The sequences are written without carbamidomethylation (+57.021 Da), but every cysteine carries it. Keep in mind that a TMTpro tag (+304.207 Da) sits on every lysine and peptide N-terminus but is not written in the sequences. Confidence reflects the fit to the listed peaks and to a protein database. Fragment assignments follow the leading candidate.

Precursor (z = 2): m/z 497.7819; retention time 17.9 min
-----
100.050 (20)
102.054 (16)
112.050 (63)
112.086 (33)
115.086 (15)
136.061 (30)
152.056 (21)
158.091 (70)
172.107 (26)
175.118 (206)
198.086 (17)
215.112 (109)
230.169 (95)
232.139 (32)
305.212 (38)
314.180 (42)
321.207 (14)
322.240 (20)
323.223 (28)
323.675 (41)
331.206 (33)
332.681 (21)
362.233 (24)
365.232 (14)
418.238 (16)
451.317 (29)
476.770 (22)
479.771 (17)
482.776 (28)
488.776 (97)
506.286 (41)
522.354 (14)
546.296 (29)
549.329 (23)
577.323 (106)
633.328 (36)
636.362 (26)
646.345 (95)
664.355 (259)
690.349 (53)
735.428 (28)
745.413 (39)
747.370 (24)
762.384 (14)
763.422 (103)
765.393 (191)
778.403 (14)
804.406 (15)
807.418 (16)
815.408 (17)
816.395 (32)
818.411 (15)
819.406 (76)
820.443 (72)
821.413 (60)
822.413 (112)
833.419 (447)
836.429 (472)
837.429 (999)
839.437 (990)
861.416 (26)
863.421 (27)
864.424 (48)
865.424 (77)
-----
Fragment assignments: b5 (664.355) | y1 (175.118) | y2-NH3 (215.112) | b4 (577.323) | b6 (763.422) | p-H2O++ (488.776) | b5-H2O (646.345) | b7 (820.443) | y1-NH3 (158.091) | y3-NH3 (314.180) | b3 (506.286) | b6-H2O (745.413) | intact tag (305.212) | y7 (633.328) | imm R-NH3 (112.086) | y3 (331.206) | y2 (232.139) | y6 (546.296) | a6 (735.428) | a5 (636.362) | b1 (362.233) | a4 (549.329) | y4 (418.238)
Top candidate: GSGASVGR, 99%
Mods: only the fixed ones
Elemental formula: C34[13C]7H72N12[15N]2O14
Calculated monoisotopic mass: 993.5528 Da
Bond coverage: 7 of 7
Observed mass: 993.549 Da
Order not shown by the fragments: none

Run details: Protease for the digest: trypsin. Peptides were fragmented with HCD.